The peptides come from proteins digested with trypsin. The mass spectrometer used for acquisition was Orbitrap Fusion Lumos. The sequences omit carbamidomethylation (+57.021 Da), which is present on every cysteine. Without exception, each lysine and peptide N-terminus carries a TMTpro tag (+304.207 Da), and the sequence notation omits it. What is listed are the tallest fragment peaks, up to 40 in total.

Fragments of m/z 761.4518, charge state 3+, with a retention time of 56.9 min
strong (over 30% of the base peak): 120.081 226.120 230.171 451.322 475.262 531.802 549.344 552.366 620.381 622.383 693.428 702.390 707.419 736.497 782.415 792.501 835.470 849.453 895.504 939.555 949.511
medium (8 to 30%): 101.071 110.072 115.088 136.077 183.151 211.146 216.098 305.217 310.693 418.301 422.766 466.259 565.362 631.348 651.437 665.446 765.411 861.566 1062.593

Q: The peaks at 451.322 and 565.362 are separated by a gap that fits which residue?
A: Observed difference: 114.040. Matching residue: asparagine (N). Residue mass: 114.043.

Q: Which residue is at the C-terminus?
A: K = lysine.

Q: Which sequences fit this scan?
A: MLASQNIVLILCGNK, probability 99%

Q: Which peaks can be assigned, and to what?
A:
* 101.07 = imm Q
* 305.22 = whole tag
* 451.32 = y1
* 549.34 = b2
* 565.36 = y2
* 620.38 = b3
* 622.38 = y3
* 707.42 = b4
* 782.42 = y4
* 835.47 = b5
* 895.50 = y5
* 949.51 = b6
* 1062.59 = b7

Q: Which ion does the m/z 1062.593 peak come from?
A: The signal at m/z 1062.593 corresponds to b7, namely the first 7 residues (MLASQNI), charge 1+.

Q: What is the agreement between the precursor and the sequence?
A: Calculated m/z: 761.4455; error: +8.2 ppm.